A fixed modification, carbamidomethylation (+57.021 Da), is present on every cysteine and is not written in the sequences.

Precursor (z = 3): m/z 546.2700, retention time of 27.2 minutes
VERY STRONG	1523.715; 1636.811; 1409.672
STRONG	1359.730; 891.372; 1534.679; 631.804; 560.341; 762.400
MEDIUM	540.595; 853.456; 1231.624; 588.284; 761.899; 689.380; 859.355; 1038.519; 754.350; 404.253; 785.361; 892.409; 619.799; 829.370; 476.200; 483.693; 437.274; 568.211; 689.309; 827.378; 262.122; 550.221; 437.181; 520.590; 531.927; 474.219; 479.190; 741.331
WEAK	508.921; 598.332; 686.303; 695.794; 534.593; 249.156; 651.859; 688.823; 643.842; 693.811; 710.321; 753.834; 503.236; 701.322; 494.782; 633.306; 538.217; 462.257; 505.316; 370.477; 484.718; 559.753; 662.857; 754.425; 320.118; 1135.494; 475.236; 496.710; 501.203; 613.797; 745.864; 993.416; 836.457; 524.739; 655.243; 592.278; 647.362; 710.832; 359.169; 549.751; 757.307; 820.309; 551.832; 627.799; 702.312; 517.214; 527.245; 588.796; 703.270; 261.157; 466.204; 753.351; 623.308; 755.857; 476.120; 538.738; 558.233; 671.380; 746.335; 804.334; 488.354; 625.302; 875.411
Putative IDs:
  INFSHADYEGVKEK	99%
Formula: C73H109N19O24
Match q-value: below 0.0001
Order not shown by the fragments: A6-D7, G10-V11, K12-E13
Labelled peaks: {"404.25": "y3+", "466.20": "b8-NH3++", "475.24": "y8-H2O++", "540.60": "precursor-NH3+++", "560.34": "y5+", "588.28": "y10++", "631.80": "y11++", "671.38": "y6-H2O+", "689.38": "y6+", "745.86": "b13++", "753.35": "y13-H2O++", "753.83": "y13-NH3++", "785.36": "b7+", "1038.52": "y9+", "1409.67": "y12+", "1523.72": "y13+"}

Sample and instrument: Sample source (organism): Flavobacterium johnsoniae. Digestion protease: trypsin. Acquisition was done on timsTOF Pro.